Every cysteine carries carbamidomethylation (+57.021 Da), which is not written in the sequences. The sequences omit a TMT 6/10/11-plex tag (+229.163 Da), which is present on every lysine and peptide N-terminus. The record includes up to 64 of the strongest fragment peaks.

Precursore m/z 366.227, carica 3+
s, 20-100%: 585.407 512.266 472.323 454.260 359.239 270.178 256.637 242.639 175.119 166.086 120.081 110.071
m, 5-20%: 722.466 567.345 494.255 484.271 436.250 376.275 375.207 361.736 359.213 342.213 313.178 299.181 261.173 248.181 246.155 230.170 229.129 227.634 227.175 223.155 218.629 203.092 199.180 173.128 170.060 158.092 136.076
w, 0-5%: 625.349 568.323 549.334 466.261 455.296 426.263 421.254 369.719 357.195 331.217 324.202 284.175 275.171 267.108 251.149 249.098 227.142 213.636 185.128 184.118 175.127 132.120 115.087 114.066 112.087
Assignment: not identified
Neutral mass: 1095.659 Da

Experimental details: Source organism: Oceanidesulfovibrio marinus. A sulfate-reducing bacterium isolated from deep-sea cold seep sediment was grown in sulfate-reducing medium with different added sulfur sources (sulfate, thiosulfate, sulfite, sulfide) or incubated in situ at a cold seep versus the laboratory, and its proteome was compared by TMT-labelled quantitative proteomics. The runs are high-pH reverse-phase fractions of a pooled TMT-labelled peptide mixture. Recorded for this sample: run type: fraction series; strain: CS1; material: cells. Digestion enzyme: trypsin. MS2 spectra: HCD, acquired on Q Exactive Plus.